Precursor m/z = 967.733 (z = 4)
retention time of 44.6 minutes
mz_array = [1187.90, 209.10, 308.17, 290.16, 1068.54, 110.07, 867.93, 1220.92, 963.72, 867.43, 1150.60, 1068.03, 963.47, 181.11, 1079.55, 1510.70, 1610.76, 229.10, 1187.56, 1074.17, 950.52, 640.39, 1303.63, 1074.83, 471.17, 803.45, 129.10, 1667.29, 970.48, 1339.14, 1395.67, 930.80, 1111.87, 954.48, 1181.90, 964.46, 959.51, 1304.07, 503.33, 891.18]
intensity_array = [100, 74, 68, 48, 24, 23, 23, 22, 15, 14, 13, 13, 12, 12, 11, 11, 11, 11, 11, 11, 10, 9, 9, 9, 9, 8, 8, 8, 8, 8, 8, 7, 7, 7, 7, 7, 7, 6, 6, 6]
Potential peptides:
  HAVPMLSIDDIFEQRDAPVPDEELAEFYHKLSR (confidence 90%)
PTMs: none; Formula: C173H263N45O54S; Theoretical neutral mass: 3866.8938 Da; Matched intensity: 59%; Bond coverage: 9 of 32; Organism: Akkermansia muciniphila; Measured neutral mass: 3866.903 Da
Ion assignments:
| m/z | ion |
|---|---|
| 209.10 | b2 |
| 308.17 | b3 |
| 290.16 | b3-H2O |
| 1068.54 | b19 2+ isotope |
| 110.07 | imm(H) |
| 867.93 | b15-H2O 2+ |
| 963.72 | prec-NH3 4+ isotope |
| 867.43 | y14 2+ |
| 1150.60 | y9 |
| 1068.03 | b19 2+ |
| 963.47 | prec-NH3 4+ |
| 181.11 | a2 |
| 1079.55 | y8 |
| 229.10 | int PM |
| 950.52 | y7 |
| 640.39 | y5 |
| 471.17 | int PDEE |
| 803.45 | y6 |
| 503.33 | y4 |

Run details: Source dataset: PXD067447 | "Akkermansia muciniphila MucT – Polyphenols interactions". The sample derives from Akkermansia muciniphila ATCC BAA-835. The sample: strain: MucT (ATCC BAA-835); material: cells; medium: basal medium; treatment: vehicle control; time: 12 h. Protease used: trypsin. Fragmentation by HCD; spectra measured on Orbitrap Exploris 480.